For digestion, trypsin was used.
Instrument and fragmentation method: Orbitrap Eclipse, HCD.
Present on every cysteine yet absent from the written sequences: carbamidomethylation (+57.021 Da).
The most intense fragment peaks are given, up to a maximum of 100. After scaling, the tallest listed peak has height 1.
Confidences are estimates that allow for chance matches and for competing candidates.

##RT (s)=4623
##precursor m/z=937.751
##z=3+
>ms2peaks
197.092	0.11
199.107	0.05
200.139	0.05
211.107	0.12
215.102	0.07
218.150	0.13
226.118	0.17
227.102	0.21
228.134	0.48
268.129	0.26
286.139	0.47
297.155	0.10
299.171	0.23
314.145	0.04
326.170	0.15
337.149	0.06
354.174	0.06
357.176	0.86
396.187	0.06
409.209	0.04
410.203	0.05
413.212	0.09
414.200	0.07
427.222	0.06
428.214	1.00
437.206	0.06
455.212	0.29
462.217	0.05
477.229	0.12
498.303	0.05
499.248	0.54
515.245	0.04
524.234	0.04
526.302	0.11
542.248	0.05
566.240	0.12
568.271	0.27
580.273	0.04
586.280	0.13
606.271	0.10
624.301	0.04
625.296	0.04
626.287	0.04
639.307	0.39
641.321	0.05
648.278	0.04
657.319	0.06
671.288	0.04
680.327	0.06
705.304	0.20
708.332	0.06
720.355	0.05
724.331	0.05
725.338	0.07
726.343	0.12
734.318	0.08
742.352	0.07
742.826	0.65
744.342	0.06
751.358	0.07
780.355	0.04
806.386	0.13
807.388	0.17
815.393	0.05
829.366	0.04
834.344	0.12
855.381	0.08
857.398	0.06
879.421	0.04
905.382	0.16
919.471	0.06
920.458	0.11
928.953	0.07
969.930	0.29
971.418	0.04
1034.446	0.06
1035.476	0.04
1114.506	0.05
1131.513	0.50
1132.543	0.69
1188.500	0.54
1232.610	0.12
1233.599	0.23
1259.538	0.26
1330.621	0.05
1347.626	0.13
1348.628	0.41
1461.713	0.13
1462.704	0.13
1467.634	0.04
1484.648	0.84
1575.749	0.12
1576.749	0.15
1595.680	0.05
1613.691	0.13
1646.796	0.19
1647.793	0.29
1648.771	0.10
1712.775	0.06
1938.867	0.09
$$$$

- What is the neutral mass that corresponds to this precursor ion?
  That works out to 2810.231 Da: (m/z − 1.00728) × 3.

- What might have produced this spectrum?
  (+42.01)-ATAAAASASEPEVEPQAGPEAEGGEDEAK
How sure: 99%
Also possible: none in contention

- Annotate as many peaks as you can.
  b5 428.214, b4 357.176, y15 1484.648, y15^2+ 742.826, b6 499.248, y12 1188.500, b3 286.139, b8-H2O 639.307, y19^2+ 969.930, internal-EPEV 455.212, b7-H2O 568.271, y13 1259.538, b3-H2O 268.129, internal-EP 227.102, y7 705.304, internal-PQ 226.118, y9 905.382, internal-PEV 326.170, b7 586.280, y16 1613.691, y2 218.150, y11^2+ 566.240, b9-H2O 726.343, y8 834.344, b2-H2O 197.092, internal-PQA 297.155, y19 1938.867, b10-H2O 855.381, y15-NH3^2+ 734.318, b2 215.102, internal-PQAG 354.174, b8 657.319, y17 1712.775, internal-PEVEPQ 680.327, y16-H2O 1595.680, y4 462.217, y2-H2O 200.139, internal-EP-CO 199.107, b5-H2O 410.203, y6 648.278, internal-PQAGPE 580.273, y15-NH3 1467.634
Likely also present: VQANLDTPDISIEGSDAK, 2+, precursor 936.96. Ions: b2 228.134, b3 299.171, b4 413.212, y5 477.229, y6 606.271, b6 641.321, y8 806.386, y9 919.471, y13 1347.626